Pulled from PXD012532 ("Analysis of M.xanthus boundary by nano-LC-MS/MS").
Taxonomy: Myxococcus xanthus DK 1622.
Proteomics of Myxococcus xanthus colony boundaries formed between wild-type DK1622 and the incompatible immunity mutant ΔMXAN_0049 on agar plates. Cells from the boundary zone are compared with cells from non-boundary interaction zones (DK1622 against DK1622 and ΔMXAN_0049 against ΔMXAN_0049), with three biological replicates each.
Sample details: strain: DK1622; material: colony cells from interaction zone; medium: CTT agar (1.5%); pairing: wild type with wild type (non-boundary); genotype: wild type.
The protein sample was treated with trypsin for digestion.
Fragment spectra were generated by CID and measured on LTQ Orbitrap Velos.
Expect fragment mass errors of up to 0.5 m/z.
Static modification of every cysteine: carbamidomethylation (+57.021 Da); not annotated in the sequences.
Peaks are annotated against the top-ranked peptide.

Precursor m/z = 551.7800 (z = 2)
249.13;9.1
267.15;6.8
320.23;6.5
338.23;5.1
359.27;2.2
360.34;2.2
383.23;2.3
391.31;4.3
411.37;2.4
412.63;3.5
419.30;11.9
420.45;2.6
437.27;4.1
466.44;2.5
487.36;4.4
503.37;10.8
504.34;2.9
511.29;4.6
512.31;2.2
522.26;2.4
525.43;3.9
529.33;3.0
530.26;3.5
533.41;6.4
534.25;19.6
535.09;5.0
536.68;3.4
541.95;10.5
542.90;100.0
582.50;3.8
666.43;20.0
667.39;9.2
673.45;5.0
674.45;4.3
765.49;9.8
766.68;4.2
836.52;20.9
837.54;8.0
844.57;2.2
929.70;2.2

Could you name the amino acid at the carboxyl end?
K = lysine.

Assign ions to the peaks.
y5 = 503.37 | y6 +Y = 666.43 | y7 +V = 765.49 | y7++ = 383.23 | y8 +A = 836.52 | y9++ +H = 487.36 | b2 +EH = 267.15 | b3 +A = 338.23 | b4 +V = 437.27 | b2-H2O = 249.13 | b3-H2O = 320.23 | b4-H2O = 419.30 | precursor-H2O++ = 542.90 | b4-H2O M+1 = 420.45 | y5 M+1 = 504.34 | y6 M+1 = 667.39 | y7 M+1 = 766.68 | y8 M+1 = 837.54

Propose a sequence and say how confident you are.
1) EHAVYGEAVK: 0.99